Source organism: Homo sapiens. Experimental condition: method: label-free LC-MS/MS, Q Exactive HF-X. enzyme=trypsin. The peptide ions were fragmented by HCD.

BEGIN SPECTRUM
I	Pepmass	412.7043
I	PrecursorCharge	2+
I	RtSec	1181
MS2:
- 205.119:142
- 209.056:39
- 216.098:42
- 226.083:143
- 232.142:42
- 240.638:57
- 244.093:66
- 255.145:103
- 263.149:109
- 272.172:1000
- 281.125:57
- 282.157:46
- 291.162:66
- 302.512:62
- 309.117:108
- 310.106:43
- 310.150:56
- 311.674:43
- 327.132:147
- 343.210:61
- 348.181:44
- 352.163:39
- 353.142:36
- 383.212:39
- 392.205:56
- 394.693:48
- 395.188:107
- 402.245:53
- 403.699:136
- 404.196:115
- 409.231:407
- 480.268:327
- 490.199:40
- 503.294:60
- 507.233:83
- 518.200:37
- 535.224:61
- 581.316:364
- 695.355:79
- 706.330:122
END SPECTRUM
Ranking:
#1 ENTAHPR	firm
Modified residues: none | Molecular formula: C33H53N13O12 | Calculated monoisotopic mass: 823.3937 Da | Precursor mass error: +0.5 ppm | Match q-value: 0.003 | Protein: Insulin-like growth factor-binding protein 5 (IGFBP5, P24593) | Location: 170-176 | Taxon: Homo sapiens | Termini: one end was not made by the enzyme | Order taken from the database: P6-R7
Assignments:
216.098	a(2)
226.083	b(2)-18
240.638	y(4)^2
244.093	b(2)
255.145	y(2)-17
272.172	y(2)
282.157	y(5)-18^2
291.162	y(5)^2
310.150	internal-TAH
327.132	b(3)-18
348.181	y(6)^2
392.205	y(3)-17
403.699	precursor-18^2
404.196	precursor-17^2
409.231	y(3)
480.268	y(4)
535.224	b(5)-18
581.316	y(5)
695.355	y(6)